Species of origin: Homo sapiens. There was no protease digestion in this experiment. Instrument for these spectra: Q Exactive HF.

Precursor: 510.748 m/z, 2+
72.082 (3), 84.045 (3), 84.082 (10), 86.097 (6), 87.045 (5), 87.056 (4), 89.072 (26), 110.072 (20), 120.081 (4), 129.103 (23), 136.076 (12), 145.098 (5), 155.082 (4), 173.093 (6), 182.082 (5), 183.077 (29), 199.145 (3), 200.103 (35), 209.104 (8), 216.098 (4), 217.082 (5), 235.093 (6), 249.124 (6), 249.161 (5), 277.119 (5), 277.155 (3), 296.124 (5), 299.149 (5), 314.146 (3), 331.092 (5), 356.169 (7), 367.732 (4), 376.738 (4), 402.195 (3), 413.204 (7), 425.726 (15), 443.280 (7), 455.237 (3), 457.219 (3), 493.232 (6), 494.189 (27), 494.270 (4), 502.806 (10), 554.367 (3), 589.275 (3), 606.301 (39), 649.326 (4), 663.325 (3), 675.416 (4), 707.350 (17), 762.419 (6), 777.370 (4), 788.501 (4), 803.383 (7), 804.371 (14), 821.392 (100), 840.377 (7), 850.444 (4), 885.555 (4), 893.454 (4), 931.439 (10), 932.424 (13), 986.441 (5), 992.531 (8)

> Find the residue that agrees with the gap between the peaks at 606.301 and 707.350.
For a gap of 101.049, the match is threonine (T), with residue mass 101.048.

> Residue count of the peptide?
Number of residues: 9.

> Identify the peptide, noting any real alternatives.
  AQNTPRGNY | 0.99

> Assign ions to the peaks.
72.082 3 ?
84.045 3 Imm-Q-NH3
84.082 10 ?
86.097 6 ?
87.045 5 ?
87.056 4 Imm-N
89.072 26 ?
110.072 20 ?
120.081 4 ?
129.103 23 ?
136.076 12 Imm-Y
145.098 5 ?
155.082 4 ?
173.093 6 ?
182.082 5 y1
183.077 29 b2-NH3
199.145 3 ?
200.103 35 b2
209.104 8 ?
216.098 4 NT internal
217.082 5 ?
235.093 6 ?
249.124 6 ?
249.161 5 ?
277.119 5 ?
277.155 3 ?
296.124 5 y2
299.149 5 ?
314.146 3 b3
331.092 5 ?
356.169 7 ?
367.732 4 ?
376.738 4 ?
402.195 3 y7-H2O^2
413.204 7 ?
425.726 15 ?
443.280 7 ?
455.237 3 ?
457.219 3 ?
493.232 6 ?
494.189 27 ?
494.270 4 ?
502.806 10 ?
554.367 3 ?
589.275 3 y5-NH3
606.301 39 y5
649.326 4 ?
663.325 3 ?
675.416 4 ?
707.350 17 y6
762.419 6 ?
777.370 4 ?
788.501 4 ?
803.383 7 y7-H2O
804.371 14 y7-NH3
821.392 100 y7
840.377 7 ?
850.444 4 ?
885.555 4 ?
893.454 4 ?
931.439 10 y8-H2O
932.424 13 y8-NH3
986.441 5 ?
992.531 8 ?